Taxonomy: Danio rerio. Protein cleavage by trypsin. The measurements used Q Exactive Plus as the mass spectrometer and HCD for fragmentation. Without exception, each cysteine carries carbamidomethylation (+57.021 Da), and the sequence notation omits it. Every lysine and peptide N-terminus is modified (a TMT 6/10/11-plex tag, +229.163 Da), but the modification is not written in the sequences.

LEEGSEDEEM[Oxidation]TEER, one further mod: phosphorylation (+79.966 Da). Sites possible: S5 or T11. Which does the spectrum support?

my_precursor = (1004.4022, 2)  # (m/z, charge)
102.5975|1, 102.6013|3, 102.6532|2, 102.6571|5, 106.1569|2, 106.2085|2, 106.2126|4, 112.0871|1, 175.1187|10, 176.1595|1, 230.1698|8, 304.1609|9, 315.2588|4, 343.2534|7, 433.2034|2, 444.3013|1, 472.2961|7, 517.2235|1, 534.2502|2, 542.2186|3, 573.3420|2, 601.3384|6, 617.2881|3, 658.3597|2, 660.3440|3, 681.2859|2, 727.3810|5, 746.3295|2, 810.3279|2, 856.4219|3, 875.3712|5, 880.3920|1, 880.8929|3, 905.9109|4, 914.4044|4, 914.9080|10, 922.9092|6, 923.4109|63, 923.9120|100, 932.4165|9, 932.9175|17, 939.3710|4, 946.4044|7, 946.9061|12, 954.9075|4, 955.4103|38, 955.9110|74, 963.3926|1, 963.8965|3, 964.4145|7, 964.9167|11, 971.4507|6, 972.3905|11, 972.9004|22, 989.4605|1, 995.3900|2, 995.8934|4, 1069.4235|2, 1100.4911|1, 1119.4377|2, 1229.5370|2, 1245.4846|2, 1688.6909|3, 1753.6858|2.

Agreement with y4 at 534.2502, y6 at 810.3279 and y7 at 939.3710 is found for S5 but not for T11. The site turns out to be S5: LEEGS[Phospho]EDEEM[Oxidation]TEER.

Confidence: near certain
Matched peaks: 955.9110 -> parent-H3PO4^2 isotope, 955.4103 -> parent-H3PO4^2, 175.1187 -> y1, 304.1609 -> y2, 230.1698 -> intact tag, 472.2961 -> b2, 343.2534 -> b1, 601.3384 -> b3, 971.4507 -> b7-H3PO4, 727.3810 -> b5-H3PO4, 875.3712 -> y7-CH4SO, 995.8934 -> parent-NH3^2, 315.2588 -> a1, 939.3710 -> y7, 856.4219 -> b6-H3PO4, 617.2881 -> y5-CH4SO, 746.3295 -> y6-CH4SO, 1229.5370 -> b9-H3PO4, 658.3597 -> b4, 995.3900 -> parent-H2O^2, 534.2502 -> y4, 1119.4377 -> y9-CH4SO, 433.2034 -> y3, 810.3279 -> y6, 1069.4235 -> b7, 573.3420 -> a3, 681.2859 -> y5, 1100.4911 -> b8-H3PO4, 444.3013 -> a2, 517.2235 -> y4-NH3, 112.0871 -> immonium R-NH3